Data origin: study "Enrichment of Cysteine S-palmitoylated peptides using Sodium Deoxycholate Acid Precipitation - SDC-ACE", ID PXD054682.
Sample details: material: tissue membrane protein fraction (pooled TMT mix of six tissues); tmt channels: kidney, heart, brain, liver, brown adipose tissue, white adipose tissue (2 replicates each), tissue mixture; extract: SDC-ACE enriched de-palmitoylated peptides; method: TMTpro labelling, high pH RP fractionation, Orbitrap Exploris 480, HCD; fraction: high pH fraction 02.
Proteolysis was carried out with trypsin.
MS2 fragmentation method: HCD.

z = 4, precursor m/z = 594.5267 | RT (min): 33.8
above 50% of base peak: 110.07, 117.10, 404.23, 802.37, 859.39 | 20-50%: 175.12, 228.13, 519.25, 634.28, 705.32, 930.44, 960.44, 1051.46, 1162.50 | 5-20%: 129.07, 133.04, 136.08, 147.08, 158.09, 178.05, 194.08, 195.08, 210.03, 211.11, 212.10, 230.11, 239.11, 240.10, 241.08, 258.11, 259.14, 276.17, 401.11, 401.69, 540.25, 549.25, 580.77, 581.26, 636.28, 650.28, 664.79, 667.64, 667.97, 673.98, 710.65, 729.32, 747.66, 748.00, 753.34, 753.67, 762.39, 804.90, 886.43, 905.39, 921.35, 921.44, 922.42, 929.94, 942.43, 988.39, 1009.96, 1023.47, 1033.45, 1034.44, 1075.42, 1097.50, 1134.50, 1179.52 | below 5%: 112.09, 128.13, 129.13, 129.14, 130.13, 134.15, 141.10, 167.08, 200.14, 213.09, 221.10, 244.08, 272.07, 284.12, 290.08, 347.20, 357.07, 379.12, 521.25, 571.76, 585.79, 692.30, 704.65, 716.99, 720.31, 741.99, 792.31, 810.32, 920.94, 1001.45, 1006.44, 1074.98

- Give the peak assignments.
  [(175.12, "y1 +R"), (276.17, "y2 +T"), (347.20, "y3 +A"), (404.23, "y4 +G"), (519.25, "y5 +D"), (634.28, "y6 +D"), (705.32, "y7 +A"), (802.37, "y8 +P"), (401.69, "y8^2"), (859.39, "y9 +G"), (960.44, "y10 +T"), (1097.50, "y11 +H"), (549.25, "y11^2"), (804.90, "y15^2"), (886.43, "y16^2 +Y"), (929.94, "y17^2 +S"), (1009.96, "y18^2 +C(+57.02)"), (228.13, "b2 +VQ"), (158.09, "y1-NH3"), (259.14, "y2-NH3"), (942.43, "y10-H2O"), (540.25, "y11-H2O^2"), (920.94, "y17-H2O^2"), (921.44, "y17-NH3^2"), (1001.45, "y18-NH3^2"), (211.11, "b2-NH3"), (200.14, "a2"), (129.07, "int(GA)"), (212.10, "int(GAT-H2O)"), (221.10, "int(HT-H2O)"), (230.11, "int(GAT)"), (239.11, "int(HT)"), (240.10, "int(QE-H2O)"), (258.11, "int(QE)"), (272.07, "int(EC(+57.02)-H2O)"), (284.12, "int(PAD)"), (290.08, "int(EC(+57.02))"), (521.25, "int(SYNR)"), (110.07, "H immonium"), (112.09, "R-NH3 immonium"), (133.04, "C(cam) immonium"), (136.08, "Y immonium"), (930.44, "y17^2 M+1")]

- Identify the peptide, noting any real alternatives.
  VQEC(+57.02)SYNRLQHTGPADDGATR (99%)

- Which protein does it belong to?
  Plakophilin-4 (Pkp4, Q68FH0, Mus musculus), residues 488 to 508.

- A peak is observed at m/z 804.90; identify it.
  The peak at m/z 804.90 is the ion y15^2, which here means the last 15 residues (NRLQHTGPADDGATR), charge 2+.